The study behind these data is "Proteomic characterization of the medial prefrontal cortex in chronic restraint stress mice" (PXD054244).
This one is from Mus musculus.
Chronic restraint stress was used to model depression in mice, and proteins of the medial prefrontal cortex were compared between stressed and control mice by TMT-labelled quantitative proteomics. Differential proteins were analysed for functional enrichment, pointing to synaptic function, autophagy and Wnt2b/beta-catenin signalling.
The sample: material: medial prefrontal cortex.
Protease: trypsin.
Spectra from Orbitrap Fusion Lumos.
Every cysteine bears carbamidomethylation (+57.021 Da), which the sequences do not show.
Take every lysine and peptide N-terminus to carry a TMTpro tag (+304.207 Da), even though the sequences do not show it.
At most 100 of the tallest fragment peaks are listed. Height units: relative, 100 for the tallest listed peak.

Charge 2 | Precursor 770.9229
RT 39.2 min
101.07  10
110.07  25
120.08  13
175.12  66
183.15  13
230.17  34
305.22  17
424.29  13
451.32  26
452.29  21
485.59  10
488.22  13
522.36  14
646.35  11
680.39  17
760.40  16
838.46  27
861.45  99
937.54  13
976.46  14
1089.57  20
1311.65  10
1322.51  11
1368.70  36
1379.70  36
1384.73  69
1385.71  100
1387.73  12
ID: FLDTGVVQSDR
Assignment confidence: 99%
Molecular formula: C61[13C]7H110N16[15N]2O22 | Calculated mass: 1539.8218 Da | Precursor mass error: +6.2 ppm | Intensity explained: 47% | Bond coverage: 7 of 10 | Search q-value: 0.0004 | Protein: Multiple epidermal growth factor-like domains protein 8 (Megf8, P60882) | Taxon: Mus musculus | Neutral mass: 1539.831 Da | Order not shown by the fragments: V7-D10
Peaks accounted for: 101.07: imm. Q | 120.08: imm. F | 175.12: y1 | 305.22: tag ion | 424.29: a1 | 452.29: b1 | 488.22: y4-NH3 | 680.39: b3 | 760.40: y7 | 838.46: b5 | 861.45: y8 | 937.54: b6 | 976.46: y9 | 1089.57: y10